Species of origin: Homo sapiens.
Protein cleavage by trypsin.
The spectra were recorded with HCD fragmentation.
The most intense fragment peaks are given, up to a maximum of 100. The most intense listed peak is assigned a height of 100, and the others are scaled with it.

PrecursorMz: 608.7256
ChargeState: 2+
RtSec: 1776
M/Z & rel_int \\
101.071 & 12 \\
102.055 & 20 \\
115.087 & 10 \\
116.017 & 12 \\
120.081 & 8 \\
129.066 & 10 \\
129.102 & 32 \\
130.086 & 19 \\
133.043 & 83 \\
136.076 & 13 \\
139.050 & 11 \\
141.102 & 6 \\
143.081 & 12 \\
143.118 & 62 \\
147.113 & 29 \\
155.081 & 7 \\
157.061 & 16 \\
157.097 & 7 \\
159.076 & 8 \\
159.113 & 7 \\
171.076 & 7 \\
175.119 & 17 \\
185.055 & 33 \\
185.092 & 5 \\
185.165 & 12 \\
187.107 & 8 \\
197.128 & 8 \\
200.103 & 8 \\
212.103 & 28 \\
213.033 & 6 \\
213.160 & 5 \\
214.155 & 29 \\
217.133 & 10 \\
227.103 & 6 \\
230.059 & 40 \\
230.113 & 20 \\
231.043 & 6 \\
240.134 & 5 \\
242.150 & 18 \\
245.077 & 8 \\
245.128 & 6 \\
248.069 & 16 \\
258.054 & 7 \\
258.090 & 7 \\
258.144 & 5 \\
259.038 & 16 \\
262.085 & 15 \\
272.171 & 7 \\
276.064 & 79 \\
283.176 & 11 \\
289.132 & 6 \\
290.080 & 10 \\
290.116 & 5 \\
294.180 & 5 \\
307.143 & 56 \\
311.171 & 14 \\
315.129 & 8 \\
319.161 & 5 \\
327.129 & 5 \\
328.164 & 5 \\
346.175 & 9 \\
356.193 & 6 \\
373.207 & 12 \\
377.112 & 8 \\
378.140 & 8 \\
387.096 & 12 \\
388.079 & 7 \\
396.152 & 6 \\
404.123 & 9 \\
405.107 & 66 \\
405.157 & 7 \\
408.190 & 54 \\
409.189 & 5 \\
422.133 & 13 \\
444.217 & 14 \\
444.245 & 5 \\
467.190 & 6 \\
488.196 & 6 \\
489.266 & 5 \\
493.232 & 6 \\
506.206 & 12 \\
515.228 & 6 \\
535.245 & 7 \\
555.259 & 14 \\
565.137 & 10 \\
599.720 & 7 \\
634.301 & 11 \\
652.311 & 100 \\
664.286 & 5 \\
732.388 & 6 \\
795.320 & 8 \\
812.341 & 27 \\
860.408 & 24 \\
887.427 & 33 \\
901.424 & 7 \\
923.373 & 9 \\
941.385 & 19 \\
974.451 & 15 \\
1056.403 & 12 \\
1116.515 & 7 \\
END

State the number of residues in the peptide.
9 amino acid residues.

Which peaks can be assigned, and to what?
- 147.113: y_1 +K
- 307.143: y_2 +C(+57.02)
- 408.190: y_3 +T
- 555.259: y_4 +F
- 652.311: y_5 +P
- 812.341: y_6 +C(+57.02)
- 941.385: y_7 +E
- 1056.403: y_8 +D
- 276.064: b_2 +C(+57.02)D
- 405.107: b_3 +E
- 565.137: b_4 +C(+57.02)
- 129.102: y_1-H2O
- 130.086: y_1-NH3
- 289.132: y_2-H2O
- 290.116: y_2-NH3
- 634.301: y_5-H2O
- 795.320: y_6-NH3
- 923.373: y_7-H2O
- 258.054: b_2-H2O
- 387.096: b_3-H2O
- 133.043: a_1
- 248.069: a_2
- 377.112: a_3
- 599.720: parent-H2O²⁺
- 217.133: internal-PF-CO
- 245.077: internal-DE
- 245.128: internal-PF
- 258.090: internal-C(+57.02)P
- 262.085: internal-TC(+57.02)
- 290.080: internal-EC(+57.02)
- 328.164: internal-PFT-H2O
- 346.175: internal-PFT
- 405.157: internal-C(+57.02)PF
- 506.206: internal-C(+57.02)PFT
- 102.055: imm. E
- 120.081: imm. F

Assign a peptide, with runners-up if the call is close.
C(+57.02)DEC(+57.02)PFTC(+57.02)K (confidence 99%)
Further peaks fit a co-eluting peptide: AASVPC(+57.02)SVAPEK, 2+, precursor 608.31. Ions: b_2 143.081, b_3 230.113, y_3 373.207, y_4 444.245, y_8 887.427